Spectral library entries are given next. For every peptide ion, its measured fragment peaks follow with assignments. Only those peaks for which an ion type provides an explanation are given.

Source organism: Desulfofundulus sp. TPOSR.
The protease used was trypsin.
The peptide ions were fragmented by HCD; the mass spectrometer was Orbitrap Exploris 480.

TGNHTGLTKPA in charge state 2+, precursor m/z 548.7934
110.072	9	Imm-H
187.108	100	y2+
315.201	9	y3+
410.180	6	b4+
495.266	6	b10-H2O++
504.269	7	b10++
511.225	9	b5+
539.778	12	parent-H2O++
681.334	12	b7+
764.372	11	b8-H2O+
782.378	12	b8+
910.490	28	b9+
Chance of being right: 0.99

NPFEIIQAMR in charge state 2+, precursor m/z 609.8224
120.081	30	Imm-F
175.120	14	y1+
184.109	14	a2+
195.077	8	b2-NH3+
212.105	9	b2+
217.135	14	internal PF-CO
245.130	10	internal PF
249.125	6	internal FE-CO
277.120	13	internal FE
306.160	5	y2+
309.675	4	y5++
341.163	10	b3-H2O+
342.146	24	b3-NH3+
359.173	18	b3+
374.173	10	internal PFE
377.196	17	y3+
471.190	13	b4-NH3+
487.254	8	internal PFEI
488.214	19	b4+
505.258	41	y4+
552.797	19	y9++
584.273	4	b5-NH3+
600.805	4	parent-H2O++
601.312	15	parent-NH3++
618.341	73	y5+
731.425	76	y6+
842.458	17	y7-H2O+
860.469	100	y7+
989.540	5	y8-H2O+
1007.538	58	y8+
Chance of being right: 0.99

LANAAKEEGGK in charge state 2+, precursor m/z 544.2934
157.135	30	a2+
185.130	42	b2+
452.233	49	y9++
487.752	100	y10++
519.241	30	y5+
647.339	32	y6+
718.382	67	y7+
789.416	71	y8+
903.459	59	y9+
Chance of being right: 0.99